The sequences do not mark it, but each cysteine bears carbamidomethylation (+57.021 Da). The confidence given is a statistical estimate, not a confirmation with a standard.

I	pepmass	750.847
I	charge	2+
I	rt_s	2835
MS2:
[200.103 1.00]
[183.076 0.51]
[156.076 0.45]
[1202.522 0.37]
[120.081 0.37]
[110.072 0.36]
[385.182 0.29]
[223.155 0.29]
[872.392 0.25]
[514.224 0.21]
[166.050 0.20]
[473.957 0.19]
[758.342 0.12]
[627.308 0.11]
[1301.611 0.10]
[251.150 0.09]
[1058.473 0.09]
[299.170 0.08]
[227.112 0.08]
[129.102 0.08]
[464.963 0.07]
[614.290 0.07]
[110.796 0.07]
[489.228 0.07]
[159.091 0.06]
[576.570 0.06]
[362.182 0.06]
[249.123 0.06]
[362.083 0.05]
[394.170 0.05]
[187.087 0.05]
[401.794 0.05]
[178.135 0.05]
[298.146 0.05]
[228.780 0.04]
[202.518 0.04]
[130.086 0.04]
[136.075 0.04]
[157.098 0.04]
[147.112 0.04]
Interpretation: AQVGSWNMLESAAH
Certainty: 0.99
Backbone bonds with an ion: 10 of 13; Protein match: Interleukin-37 (IL37, Q9NZH6); Organism: Homo sapiens
Matched peaks: 110.072 -> imm(H); 129.102 -> int. VG-CO; 156.076 -> y1; 157.098 -> int. VG; 159.091 -> imm(W); 183.076 -> b2-NH3; 200.103 -> b2; 227.112 -> y2; 299.170 -> b3; 385.182 -> y4; 514.224 -> y5; 627.308 -> y6; 758.342 -> y7; 872.392 -> y8; 1058.473 -> y9; 1202.522 -> y11

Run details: Origin (species): Homo sapiens. The spectra were recorded with HCD fragmentation.